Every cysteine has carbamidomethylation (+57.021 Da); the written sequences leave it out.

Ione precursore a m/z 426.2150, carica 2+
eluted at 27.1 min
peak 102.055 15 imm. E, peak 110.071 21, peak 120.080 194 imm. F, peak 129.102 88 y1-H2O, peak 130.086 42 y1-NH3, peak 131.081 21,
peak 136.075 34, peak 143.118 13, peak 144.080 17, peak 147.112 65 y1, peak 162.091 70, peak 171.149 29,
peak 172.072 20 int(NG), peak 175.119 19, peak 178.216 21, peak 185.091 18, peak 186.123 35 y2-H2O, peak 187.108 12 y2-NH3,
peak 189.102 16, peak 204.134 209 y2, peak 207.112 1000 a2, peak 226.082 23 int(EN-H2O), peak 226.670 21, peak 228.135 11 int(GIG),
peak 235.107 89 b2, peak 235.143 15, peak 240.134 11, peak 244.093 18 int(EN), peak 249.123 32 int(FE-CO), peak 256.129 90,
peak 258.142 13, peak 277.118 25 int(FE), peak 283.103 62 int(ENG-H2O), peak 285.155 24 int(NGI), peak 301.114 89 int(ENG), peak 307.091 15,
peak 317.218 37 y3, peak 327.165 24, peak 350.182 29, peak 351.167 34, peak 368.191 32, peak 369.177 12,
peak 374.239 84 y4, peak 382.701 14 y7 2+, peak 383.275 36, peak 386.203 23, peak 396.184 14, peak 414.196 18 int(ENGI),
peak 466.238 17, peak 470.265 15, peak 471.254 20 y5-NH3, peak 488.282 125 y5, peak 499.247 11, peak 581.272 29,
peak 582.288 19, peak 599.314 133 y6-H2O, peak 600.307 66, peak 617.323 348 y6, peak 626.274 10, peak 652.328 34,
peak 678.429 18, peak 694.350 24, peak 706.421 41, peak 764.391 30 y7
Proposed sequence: SFENGIGK (99%)
Modified residues: none
Molecular formula: C37H58N10O13
Monoisotopic mass: 850.4185 Da
Error: -3.6 ppm
Matched intensity: 75%
From protein: Carnitine O-palmitoyltransferase 2, mitochondrial (CPT2, P23786)
Order not shown by the fragments: none

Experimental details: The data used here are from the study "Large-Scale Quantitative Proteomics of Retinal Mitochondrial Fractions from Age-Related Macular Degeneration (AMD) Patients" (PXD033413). The biological source of the sample is Homo sapiens. Conditions of this sample: material: retinal pigment epithelium, organelle-enriched fraction; clinical group: early AMD (Minnesota Grading System stage 2). The protease here was trypsin. Note that the instrument was Orbitrap Fusion Lumos.